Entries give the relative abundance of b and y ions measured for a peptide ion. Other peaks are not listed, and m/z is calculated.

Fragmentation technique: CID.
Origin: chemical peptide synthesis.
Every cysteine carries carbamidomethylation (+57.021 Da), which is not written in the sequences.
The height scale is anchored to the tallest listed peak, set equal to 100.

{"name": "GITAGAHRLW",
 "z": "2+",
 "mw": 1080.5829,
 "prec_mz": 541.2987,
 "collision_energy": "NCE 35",
 "moz": [171.113,205.097,272.160,318.181,341.693,343.198,370.204,382.712,400.219,405.722,439.254,456.246,471.256,474.282,512.788,608.315,611.341,682.378,739.400,764.416,810.437,877.500,911.485],
 "height": [3,9,9,9,2,3,14,22,4,32,59,100,6,20,18,11,34,20,56,12,16,9,12],
 "ann": ["b2","y1","b3","y2","y5 2+","b4","y6 2+","b8 2+","b5","y7 2+","b9 2+","y8 2+","b6","y3","y9 2+","b7","y4","y5","y6","b8","y7","b9","y8"]}

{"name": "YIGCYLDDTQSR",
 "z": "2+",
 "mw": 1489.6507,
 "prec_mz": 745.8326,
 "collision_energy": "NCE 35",
 "moz": [262.151,277.155,334.176,361.159,390.210,417.701,491.257,494.207,499.233,579.248,606.284,607.759,657.270,664.301,721.311,770.354,834.395,885.381,997.458,1000.408,1101.456,1157.489,1214.511,1229.514,1316.546],
 "height": [10,15,3,3,10,1,19,12,7,12,29,25,24,12,66,16,49,19,56,15,7,6,100,4,4],
 "ann": ["y2","b2","b3","y6 2+","y3","y7 2+","y4","b4","y8 2+","y9 2+","y5","y10 2+","b5","y11 2+","y6","b6","y7","b7","y8","b8","b9","y9","y10","b10","b11"]}

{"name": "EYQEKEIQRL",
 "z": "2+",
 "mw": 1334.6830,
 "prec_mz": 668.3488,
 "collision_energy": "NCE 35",
 "moz": [288.203,404.180,416.262,421.172,458.267,522.296,529.346,550.214,602.801,603.828,658.388,786.483,807.352,915.526,920.436,1043.584],
 "height": [18,4,32,7,4,18,68,7,75,79,100,61,14,50,11,14],
 "ann": ["y2","b6 2+","y3","b3","y7 2+","y8 2+","y4","b4","b9 2+","y9 2+","y5","y6","b6","y7","b7","y8"]}

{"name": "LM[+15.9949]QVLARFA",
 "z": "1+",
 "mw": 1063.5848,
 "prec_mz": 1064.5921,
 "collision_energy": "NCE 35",
 "moz": [389.185,393.224,464.262,488.254,577.346,601.338,672.375,676.414,804.473,828.476,951.508,975.544],
 "height": [6,5,3,9,6,6,8,12,31,58,6,100],
 "ann": ["b3","y3","y4","b4","y5","b5","b6","y6","y7","b7","y8","b8"]}

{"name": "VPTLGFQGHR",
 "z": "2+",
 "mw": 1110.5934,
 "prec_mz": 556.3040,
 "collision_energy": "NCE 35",
 "moz": [175.119,197.128,298.176,312.178,351.178,369.199,407.720,411.260,458.243,468.282,469.248,497.258,506.770,615.350,644.326,701.348,743.409,800.430,814.432,915.480,937.489,1012.532],
 "height": [6,4,7,8,4,12,8,9,16,6,6,18,100,7,13,60,5,2,18,28,9,2],
 "ann": ["y1","b2","b3","y2","y6 2+","y3","y7 2+","b4","y8 2+","b5","b9 2+","y4","y9 2+","b6","y5","y6","b7","b8","y7","y8","b9","y9"]}

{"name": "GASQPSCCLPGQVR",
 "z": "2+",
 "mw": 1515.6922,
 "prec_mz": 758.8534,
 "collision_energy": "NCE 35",
 "moz": [216.098,274.187,344.156,402.246,415.221,441.209,459.267,495.236,528.241,538.752,556.320,587.279,651.308,669.404,688.272,694.824,730.343,829.435,848.303,961.387,989.466,1058.439,1076.498,1115.461,1173.550,1243.519,1342.588,1388.641],
 "height": [2,4,5,2,1,2,5,3,3,3,86,48,14,22,6,24,7,10,3,38,8,3,6,2,100,6,6,1],
 "ann": ["b3","y2","b4","y3","y7 2+","b5","y4","y8 2+","b6","y9 2+","y5","y10 2+","y11 2+","y6","b7","y12 2+","y13 2+","y7","b8","b9","y8","b10","y9","b11","y10","b12","b13","y12"]}

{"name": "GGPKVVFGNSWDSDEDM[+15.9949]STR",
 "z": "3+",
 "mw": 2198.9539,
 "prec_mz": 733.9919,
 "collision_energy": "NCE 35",
 "moz": [255.621,276.167,340.198,363.199,377.655,428.737,435.169,439.266,472.253,478.685,510.234,536.198,538.335,565.293,622.807,625.261,629.238,666.323,672.754,685.403,723.836,742.425,754.304,758.286,788.357,831.820,845.871,856.468,869.331,881.355,919.388,930.889,943.500,956.363,962.905,994.936,1013.428,1071.390,1129.579,1244.606,1257.469,1344.501],
 "height": [2,8,4,25,2,5,4,6,33,12,16,10,36,30,52,45,25,35,16,33,42,6,35,12,28,13,18,27,39,2,37,4,48,83,10,2,23,100,11,8,11,1],
 "ann": ["y4 2+","y2","b4","y3","y6 2+","b9 2+","y7 2+","b5","b10 2+","y8 2+","y4","y9 2+","b6","b11 2+","b12 2+","y5","y10 2+","b13 2+","y11 2+","b7","b14 2+","b8","y6","y13 2+","b15 2+","y14 2+","b16 2+","b9","y7","y15 2+","b17 2+","y16 2+","b10","y8","b18 2+","y17 2+","b19 2+","y9","b11","b12","y10","y11"]}

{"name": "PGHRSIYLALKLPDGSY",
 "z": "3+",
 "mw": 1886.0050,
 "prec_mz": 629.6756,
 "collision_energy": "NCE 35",
 "moz": [182.081,269.113,324.682,406.214,441.162,446.742,448.242,462.756,482.261,498.275,535.274,538.214,538.803,554.817,618.864,620.335,648.358,651.298,675.406,676.877,723.933,779.393,781.446,798.443,809.957,811.421,853.473,866.973,892.477,895.483,924.505,963.515,995.542,1076.599,1108.626,1239.662],
 "height": [3,2,4,14,2,2,2,32,2,75,1,14,11,34,9,4,5,11,34,1,4,26,14,1,19,13,100,3,26,4,6,22,7,6,6,1],
 "ann": ["y1","y2","b6 2+","b7 2+","y4","y8 2+","b4","b8 2+","y9 2+","b9 2+","b5","y5","y10 2+","b10 2+","b11 2+","y11 2+","b6","y6","b12 2+","y12 2+","b13 2+","y7","b14 2+","y14 2+","b15 2+","b7","b16 2+","y15 2+","y8","y16 2+","b8","y9","b9","y10","b10","y11"]}

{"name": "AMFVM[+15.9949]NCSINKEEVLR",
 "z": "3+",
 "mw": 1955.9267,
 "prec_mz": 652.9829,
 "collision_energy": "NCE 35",
 "moz": [203.085,350.153,387.271,444.251,449.222,500.793,516.314,544.309,596.257,624.324,645.357,681.346,721.317,754.863,804.398,870.331,877.932],
 "height": [2,4,2,2,2,2,2,3,3,3,2,12,2,36,37,4,100],
 "ann": ["b2","b3","y3","y7 2+","b4","y8 2+","y4","y9 2+","b5","y10 2+","y5","y11 2+","b12 2+","y12 2+","y13 2+","b7","y14 2+"]}

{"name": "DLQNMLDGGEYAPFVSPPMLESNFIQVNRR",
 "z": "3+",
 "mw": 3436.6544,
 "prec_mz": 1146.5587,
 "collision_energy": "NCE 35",
 "moz": [567.312,602.260,631.834,688.376,715.344,802.422,830.371,850.949,887.393,894.465,944.414,1066.059,1073.457,1101.578,1183.110,1236.520,1247.631,1276.142,1304.652,1307.557,1362.166,1418.708,1551.678,1632.279,1650.747,1737.779],
 "height": [4,4,4,3,3,4,2,69,2,94,11,100,6,36,30,7,8,11,24,16,28,20,2,2,8,5],
 "ann": ["y9 2+","b5","y10 2+","y11 2+","b6","y13 2+","b7","y14 2+","b8","y15 2+","b9","y18 2+","b10","y19 2+","y20 2+","b11","y21 2+","y22 2+","y23 2+","b12","y24 2+","y25 2+","b14","b29 2+","b15","b16"]}

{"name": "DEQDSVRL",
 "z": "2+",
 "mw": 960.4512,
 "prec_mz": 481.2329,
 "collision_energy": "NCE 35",
 "moz": [245.077,288.203,359.198,373.135,387.271,415.686,423.719,474.303,488.162,575.194,589.330,674.263,717.389,830.364],
 "height": [59,64,56,25,25,82,7,46,16,12,100,13,97,27],
 "ann": ["b2","y2","y6 2+","b3","y3","b7 2+","y7 2+","y4","b4","b5","y5","b6","y6","b7"]}

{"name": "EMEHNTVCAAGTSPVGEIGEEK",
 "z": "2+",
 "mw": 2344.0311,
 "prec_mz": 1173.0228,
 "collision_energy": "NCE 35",
 "moz": [405.198,462.219,527.192,575.304,600.742,641.235,694.782,704.346,742.282,743.308,761.368,841.351,860.436,909.931,942.417,957.489,970.927,978.460,1001.382,1035.449,1042.981,1044.521,1072.419,1099.970,1108.502,1143.456,1145.568,1200.477,1202.590,1273.627,1301.525,1344.664,1388.557,1485.610,1504.695,1584.678,1603.763,1641.700,1704.811,1770.742,1818.854,1883.826,1940.848],
 "height": [2,21,5,29,1,11,2,8,12,6,54,39,5,4,1,100,4,50,14,4,6,66,31,5,15,60,36,9,92,52,15,36,25,1,86,24,22,2,21,10,21,11,1],
 "ann": ["y3","y4","b4","y5","b11 2+","b5","b13 2+","y6","b6","b14 2+","y7","b7","y8","y18 2+","b18 2+","y9","b19 2+","y19 2+","b8","b20 2+","y20 2+","y10","b9","b21 2+","y21 2+","b10","y11","b11","y12","y13","b12","y14","b13","b14","y15","b15","y16","b16","y17","b17","y18","b18","b19"]}